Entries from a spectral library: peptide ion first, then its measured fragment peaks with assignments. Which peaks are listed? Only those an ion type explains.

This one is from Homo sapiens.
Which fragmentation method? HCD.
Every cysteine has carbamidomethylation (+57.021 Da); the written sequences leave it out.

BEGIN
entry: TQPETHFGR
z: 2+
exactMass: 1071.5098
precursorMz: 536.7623
Ion m/z  abundance  annotation
843.412  1000  y7
617.317  488  y5
230.114  330  b2
422.209  275  y7++
110.072  232  immonium H
516.269  209  y4
175.119  191  y1
379.209  185  y3
746.360  172  y6
212.103  142  b2-H2O
199.108  133  int. PE-CO
227.103  132  int. PE
226.119  118  int. QP
413.204  95  y7-H2O++
309.161  86  y5++
232.141  86  y2
355.161  71  int. QPE
728.350  58  y6-H2O
239.115  57  int. TH
258.638  56  y4++
826.391  49  y7-NH3
285.134  47  int. HF
120.082  45  immonium F
612.277  45  int. PETHF
825.402  43  y7-H2O
328.151  41  int. PET
364.677  39  y6-H2O++
465.211  38  int. PETH
386.183  35  int. THF
342.160  34  int. HFG
213.087  34  b2-NH3
158.093  34  y1-NH3
362.183  33  y3-NH3
END
Estimated probability: 99%

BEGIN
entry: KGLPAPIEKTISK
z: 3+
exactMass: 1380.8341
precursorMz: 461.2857
Ion m/z  abundance  annotation
467.296  1000  b5
458.277  860  y8++
705.411  667  y6
129.102  662  y1-H2O
542.323  559  y10++
455.608  514  parent-NH3+++
915.548  410  y8
299.207  264  b3
169.097  249  b2-NH3
818.497  242  y7
576.371  222  y5
450.271  204  b5-NH3
234.143  193  y2
627.374  173  y12++
141.102  157  b3-H2O++
448.276  150  y4
147.113  140  y1
493.796  123  y9++
282.180  121  b3-NH3
396.259  120  b4
183.148  115  int. LP-CO
687.398  112  y6-H2O
187.144  106  int. TI-CO
143.118  105  int. GL-CO
449.272  102  y8-H2O++
677.427  100  b7
130.086  86  y1-NH3
439.299  85  a5
282.678  77  b6++
806.477  77  b8
102.055  76  immonium E
274.166  74  b6-NH3++
1083.636  74  y10
598.863  73  y11++
211.144  66  int. LP
564.351  61  b6
379.234  60  b4-NH3
986.585  54  y9
347.228  53  y3
268.166  51  int. GLP
240.133  45  int. EK-H2O
509.306  44  b10-H2O++
216.134  40  y2-H2O
340.188  40  int. PIE
186.123  37  b2
215.139  37  int. TI
171.112  36  int. GL
339.202  33  int. GLPA
258.146  33  int. EK
430.263  31  y4-H2O
END
Estimated probability: 99%